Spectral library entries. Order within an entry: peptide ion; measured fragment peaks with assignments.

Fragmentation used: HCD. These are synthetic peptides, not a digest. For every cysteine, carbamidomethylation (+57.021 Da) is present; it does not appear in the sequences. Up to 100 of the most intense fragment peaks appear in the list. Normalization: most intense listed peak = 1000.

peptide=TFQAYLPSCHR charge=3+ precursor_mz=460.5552
120.081 [74] (immonium F); 136.076 [84] (immonium Y)
155.081 [26]; 165.102 [13]
172.108 [39] (internal-QA-CO); 175.119 [34] (y1)
176.107 [20]; 177.102 [23]
182.092 [26]; 200.103 [79] (internal-QA)
203.118 [13]; 207.113 [35] (internal-AY-CO)
221.128 [953] (a2); 231.113 [11] (b2-H2O)
235.108 [111] (internal-AY); 249.123 [189] (b2)
249.159 [36] (internal-YL-CO); 266.150 [10]
276.134 [46] (internal-FQ); 277.155 [18] (internal-YL)
292.147 [14]; 312.177 [22] (y2)
318.145 [15]; 319.644 [14] (y5-H2O²⁺)
328.650 [523] (y5²⁺); 335.171 [16]
345.155 [28]; 346.139 [46]
347.171 [16] (internal-FQA); 348.192 [33] (internal-AYL)
363.166 [138] (internal-QAY); 365.843 [12]
371.847 [71]; 377.182 [50] (b3)
377.849 [10] (y9³⁺); 385.192 [115] (y6²⁺)
421.198 [23]; 421.532 [24]
426.873 [47] (y10³⁺); 430.208 [17] (b4-H2O)
431.228 [26]; 442.253 [18]
448.220 [71] (b4); 448.255 [13]
448.881 [11]; 454.553 [26] (p-H2O³⁺)
454.885 [28] (p-H2O³⁺+i); 458.240 [33]
466.724 [47] (y7²⁺); 472.209 [43] (y3)
476.250 [36] (internal-QAYL); 491.787 [20]
502.242 [160] (y8²⁺); 548.259 [14]
548.756 [19]; 557.266 [382] (y9-H2O²⁺)
557.763 [479] (y9-NH3²⁺); 559.240 [110] (y4)
566.271 [177] (y9²⁺); 583.287 [19] (a5)
593.271 [27] (b5-H2O); 611.282 [51] (b5)
622.287 [11]; 622.788 [12]
638.283 [30] (y5-H2O); 639.271 [17] (y5-NH3)
639.806 [33] (y10²⁺); 656.293 [1000] (y5)
706.355 [11] (b6-H2O); 769.377 [108] (y6)
932.440 [97] (y7); 1003.479 [24] (y8)
Estimated confidence: 0.99